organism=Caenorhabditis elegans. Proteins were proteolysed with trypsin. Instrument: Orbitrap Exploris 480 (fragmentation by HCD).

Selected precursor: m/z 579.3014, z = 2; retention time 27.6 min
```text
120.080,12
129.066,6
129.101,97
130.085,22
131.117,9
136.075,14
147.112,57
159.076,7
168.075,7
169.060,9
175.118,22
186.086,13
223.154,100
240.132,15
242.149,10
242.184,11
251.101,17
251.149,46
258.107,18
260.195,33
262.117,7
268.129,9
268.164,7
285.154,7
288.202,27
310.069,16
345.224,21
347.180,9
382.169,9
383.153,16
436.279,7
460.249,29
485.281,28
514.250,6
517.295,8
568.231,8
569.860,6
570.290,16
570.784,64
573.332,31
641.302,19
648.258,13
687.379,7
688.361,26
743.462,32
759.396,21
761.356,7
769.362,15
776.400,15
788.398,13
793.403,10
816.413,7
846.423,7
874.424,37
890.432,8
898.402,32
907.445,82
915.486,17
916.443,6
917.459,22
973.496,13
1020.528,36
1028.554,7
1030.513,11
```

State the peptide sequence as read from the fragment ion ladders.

For precursor m/z 579.3014 and charge 2+: neutral mass 1156.588 Da.

From the C-terminus, the y series, with water plus one proton (19.018) as its origin:
y1 147.112: +128.094 = K
y2 260.195: +113.083 = L/I
y4 517.295: +257.100 = possibly A + W, or C(+57.02) + P, or E + Q (order not shown)
y6 793.403: +276.108 = possibly E + F (order not shown)
y7 907.445: +114.042 = N
y8 1020.528: +113.083 = L/I
Interval from the last y ion to the full peptide (MH+): 137.07 = H

b-ion ladder, read starting at the N-terminus, from a single proton (1.007):
b2 251.149: +250.142 = possibly H + L/I (order not shown)
b 641.302: +390.153 = residues not identified by this step
b 769.362: +128.060 = Q
b 898.402: +129.040 = E
From the last b ion to the whole peptide (MH+ - H2O): 241.18 = possibly K + L/I (order not shown)

Combined: HLN[276.108]QELK. These steps give only the mass of each gap. L = Leu or Ile.

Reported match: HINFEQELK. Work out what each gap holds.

276.108 = FE (calculated 276.111)
Total: 1156.588 Da calculated, 1156.588 Da from the precursor.

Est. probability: 0.99
Ion assignments:
120.080	imm F
129.101	y1-H2O
130.085	y1-NH3
147.112	y1
223.154	a2
242.184	y2-H2O
251.149	b2
258.107	int EQ
260.195	y2
262.117	int NF
347.180	b3-H2O
517.295	y4
570.290	precursor-H2O^2
570.784	precursor-NH3^2
641.302	b5
769.362	b6
793.403	y6
898.402	b7
907.445	y7
1020.528	y8